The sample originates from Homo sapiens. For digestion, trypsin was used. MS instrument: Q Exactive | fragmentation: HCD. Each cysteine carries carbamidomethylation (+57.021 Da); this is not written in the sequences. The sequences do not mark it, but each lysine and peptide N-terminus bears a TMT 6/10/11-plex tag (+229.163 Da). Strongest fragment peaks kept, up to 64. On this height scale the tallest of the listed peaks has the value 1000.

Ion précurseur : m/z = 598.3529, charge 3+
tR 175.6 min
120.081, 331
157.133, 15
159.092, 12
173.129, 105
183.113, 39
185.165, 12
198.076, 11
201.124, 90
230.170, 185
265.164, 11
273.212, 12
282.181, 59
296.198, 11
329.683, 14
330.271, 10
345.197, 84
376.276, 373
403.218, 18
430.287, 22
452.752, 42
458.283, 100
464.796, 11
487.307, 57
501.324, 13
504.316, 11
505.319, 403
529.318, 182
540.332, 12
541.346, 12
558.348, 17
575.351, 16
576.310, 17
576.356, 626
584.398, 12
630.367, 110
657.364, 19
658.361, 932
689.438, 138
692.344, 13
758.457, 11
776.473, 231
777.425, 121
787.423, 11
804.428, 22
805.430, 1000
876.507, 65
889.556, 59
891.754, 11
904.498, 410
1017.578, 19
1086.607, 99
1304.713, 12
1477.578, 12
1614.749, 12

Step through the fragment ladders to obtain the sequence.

Precursor (3+) at m/z 598.3529: neutral mass 1792.037 Da.

y series, reading in from the C-terminus, initial value water plus a proton (19.018):
y1 376.276: +357.258 = K(+229.16)
y2 505.319: +129.043 = E
y3 576.356: +71.037 = A
y4 689.438: +113.082 = L/I
y5 776.473: +87.035 = S
y6 889.556: +113.083 = L/I
From the last y ion to the whole peptide (MH+): 903.49 = residues not identified by this step

b series (read from the N-terminus; start 1.007, a proton):
b1 345.197: +344.190 = D with the terminal +229.16
b2 458.283: +113.086 = L/I
b3 529.318: +71.035 = A
b4 658.361: +129.043 = E
b5 805.430: +147.069 = F
b6 904.498: +99.068 = V
b7 1017.578: +113.080 = L/I

Sequence matched: DLAEFVISLAEK (theoretical mass 1792.039 Da). The masses do not tell L from I, so that choice is not read from the ladders.

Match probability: 0.99
Peak identities:
* 805.43 = b(5)
* 658.36 = b(4)
* 576.36 = y(3)
* 904.50 = b(6)
* 505.32 = y(2)
* 376.28 = y(1)
* 120.08 = F immonium
* 776.47 = y(5)
* 230.17 = intact tag
* 529.32 = b(3)
* 689.44 = y(4)
* 630.37 = a(4)
* 173.13 = internal IS-28
* 458.28 = b(2)
* 1086.61 = b(8)-18
* 201.12 = internal IS
* 345.20 = b(1)
* 876.51 = a(6)
* 889.56 = y(6)
* 487.31 = y(2)-18
* 183.11 = internal IS-18
* 430.29 = a(2)
* 1017.58 = b(7)
* 558.35 = y(3)-18
* 501.32 = a(3)
* 758.46 = y(5)-18
* 787.42 = b(5)-18